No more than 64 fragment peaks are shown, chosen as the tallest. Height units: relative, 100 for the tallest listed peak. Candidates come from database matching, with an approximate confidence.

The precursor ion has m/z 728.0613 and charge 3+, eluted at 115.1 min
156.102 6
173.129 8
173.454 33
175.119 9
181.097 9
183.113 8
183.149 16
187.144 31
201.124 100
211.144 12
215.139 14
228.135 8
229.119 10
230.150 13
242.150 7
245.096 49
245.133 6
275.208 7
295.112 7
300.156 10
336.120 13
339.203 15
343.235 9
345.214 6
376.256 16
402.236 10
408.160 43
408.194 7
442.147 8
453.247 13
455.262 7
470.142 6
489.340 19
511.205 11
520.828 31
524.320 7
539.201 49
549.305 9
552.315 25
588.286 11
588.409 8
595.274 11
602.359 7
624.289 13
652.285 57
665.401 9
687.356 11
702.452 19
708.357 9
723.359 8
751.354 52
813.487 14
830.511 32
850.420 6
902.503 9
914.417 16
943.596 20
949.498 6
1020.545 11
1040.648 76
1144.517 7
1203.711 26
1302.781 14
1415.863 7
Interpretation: DIPM[Oxidation]YMIVYPLQNVITKK, 0.55 or DIPMYM[Oxidation]IVYPLQNVITKK, 0.40
Same sequence; the site is what is uncertain.
Protein: ABC transporter, substrate-binding protein, family 5 (oppA3, D5RBV3)
Fragment annotation for the leading candidate:
275.208,y2
376.256,y3
489.340,y4
588.409,y5
702.452,y6
830.511,y7
943.596,y8
1040.648,y9
520.828,y9^2+
1203.711,y10
602.359,y10^2+
1302.781,y11
1415.863,y12
229.119,b2
813.487,y7-NH3
201.124,a2
339.203,internal PLQ
343.235,internal ITK
408.160,internal PM[Oxidation]Y
408.194,internal YMI
442.147,internal M[Oxidation]YM
453.247,internal PLQN
455.262,internal LQNV
539.201,internal PM[Oxidation]YM
552.315,internal PLQNV
652.285,internal PM[Oxidation]YMI
665.401,internal PLQNVI
751.354,internal PM[Oxidation]YMIV

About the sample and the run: The biological source of the sample is Fusobacterium nucleatum subsp. nucleatum ATCC 23726. Recorded for this sample: strain: ATCC 23726; material: cells; genome: NZ_CP028109.1. For digestion, trypsin was used. Instrument used: Orbitrap Fusion. Fragmentation used: HCD.